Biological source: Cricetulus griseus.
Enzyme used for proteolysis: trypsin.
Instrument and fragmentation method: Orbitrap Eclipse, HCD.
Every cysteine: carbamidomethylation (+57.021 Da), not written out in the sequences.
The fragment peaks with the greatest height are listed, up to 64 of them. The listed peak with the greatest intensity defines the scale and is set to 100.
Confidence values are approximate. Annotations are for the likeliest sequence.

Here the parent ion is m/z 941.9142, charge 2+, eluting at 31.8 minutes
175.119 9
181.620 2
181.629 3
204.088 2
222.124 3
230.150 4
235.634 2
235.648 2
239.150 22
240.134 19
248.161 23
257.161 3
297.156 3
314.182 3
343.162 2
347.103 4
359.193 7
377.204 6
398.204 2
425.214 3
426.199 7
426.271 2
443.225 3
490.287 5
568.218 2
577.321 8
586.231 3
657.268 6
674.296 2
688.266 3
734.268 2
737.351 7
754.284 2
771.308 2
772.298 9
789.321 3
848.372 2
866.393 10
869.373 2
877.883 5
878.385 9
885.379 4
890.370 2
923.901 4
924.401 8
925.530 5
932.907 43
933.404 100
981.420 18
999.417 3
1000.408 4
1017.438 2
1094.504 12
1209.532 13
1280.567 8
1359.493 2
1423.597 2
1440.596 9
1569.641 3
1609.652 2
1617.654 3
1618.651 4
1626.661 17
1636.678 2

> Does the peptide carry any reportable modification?
The answer is no.

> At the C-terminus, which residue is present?
Lysine, written K.

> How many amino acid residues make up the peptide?
A total of 16 residues.

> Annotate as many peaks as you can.
248.161	y2
377.204	y3
490.287	y4
577.321	y5
737.351	y6
866.393	y7
981.420	y8
1094.504	y9
1209.532	y10
1280.567	y11
1440.596	y12
1569.641	y13
1626.661	y14
877.883	y15++
257.161	b2
314.182	b3
443.225	b4
674.296	b6
789.321	b7
1017.438	b9
230.150	y2-H2O
359.193	y3-H2O
869.373	y15-NH3++
239.150	b2-H2O
240.134	b2-NH3
297.156	b3-NH3
425.214	b4-H2O
426.199	b4-NH3
586.231	b5-NH3
657.268	b6-NH3
771.308	b7-H2O
772.298	b7-NH3
885.379	b8-NH3
999.417	b9-H2O
1000.408	b9-NH3
688.266	b12-H2O++
1617.654	b14-H2O
1618.651	b14-NH3
932.907	prec-H2O++
933.404	prec-NH3++
347.103	internal GEC
878.385	y15++ iso1

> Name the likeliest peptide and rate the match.
QKGECADIDECSLETK, 99%